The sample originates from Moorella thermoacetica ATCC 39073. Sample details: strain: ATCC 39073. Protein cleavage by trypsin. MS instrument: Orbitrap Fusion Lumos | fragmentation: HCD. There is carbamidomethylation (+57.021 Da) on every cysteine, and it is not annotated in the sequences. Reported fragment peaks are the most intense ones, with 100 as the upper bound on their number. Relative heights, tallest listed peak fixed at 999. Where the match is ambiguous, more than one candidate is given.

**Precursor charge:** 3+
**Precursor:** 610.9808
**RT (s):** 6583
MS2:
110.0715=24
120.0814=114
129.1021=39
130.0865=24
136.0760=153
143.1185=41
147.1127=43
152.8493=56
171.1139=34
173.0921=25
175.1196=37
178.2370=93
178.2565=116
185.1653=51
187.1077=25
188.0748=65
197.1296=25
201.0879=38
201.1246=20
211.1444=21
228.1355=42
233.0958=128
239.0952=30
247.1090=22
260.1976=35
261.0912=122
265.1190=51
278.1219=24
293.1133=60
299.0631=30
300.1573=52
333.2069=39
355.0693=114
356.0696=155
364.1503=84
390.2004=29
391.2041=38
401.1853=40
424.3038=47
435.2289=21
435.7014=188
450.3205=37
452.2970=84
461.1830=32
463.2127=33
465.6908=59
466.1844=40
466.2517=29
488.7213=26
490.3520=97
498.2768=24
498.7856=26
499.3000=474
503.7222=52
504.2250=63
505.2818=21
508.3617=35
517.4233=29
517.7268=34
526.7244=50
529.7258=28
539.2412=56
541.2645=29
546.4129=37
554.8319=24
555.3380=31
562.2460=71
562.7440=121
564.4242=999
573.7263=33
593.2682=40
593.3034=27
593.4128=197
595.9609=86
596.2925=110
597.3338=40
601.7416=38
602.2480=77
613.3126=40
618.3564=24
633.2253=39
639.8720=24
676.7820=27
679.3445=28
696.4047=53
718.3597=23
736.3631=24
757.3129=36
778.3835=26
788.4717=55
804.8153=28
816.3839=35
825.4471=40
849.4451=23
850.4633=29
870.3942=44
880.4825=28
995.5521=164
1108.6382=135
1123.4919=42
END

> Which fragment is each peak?
147.1127 = y1 +K | 260.1976 = y2 +L | 597.3338 = y5 +HAE | 696.4047 = y6 +V | 825.4471 = y7 +E | 995.5521 = y9 +GL | 498.2768 = y9^2 | 1108.6382 = y10 +I | 639.8720 = y12^2 +AV | 261.0912 = b2 +ME | 129.1021 = y1-18 | 130.0865 = y1-17 | 233.0958 = a2 | 110.0715 = H immonium | 136.0760 = Y immonium

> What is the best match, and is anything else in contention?
MEYEAVIGLEVHAELK
How sure: 0.99
Lower-ranked matches: none

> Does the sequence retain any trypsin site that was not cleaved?
No.

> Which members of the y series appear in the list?
y1, y2, y5, y6, y7, y9, y10 and y12.

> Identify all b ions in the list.
b2.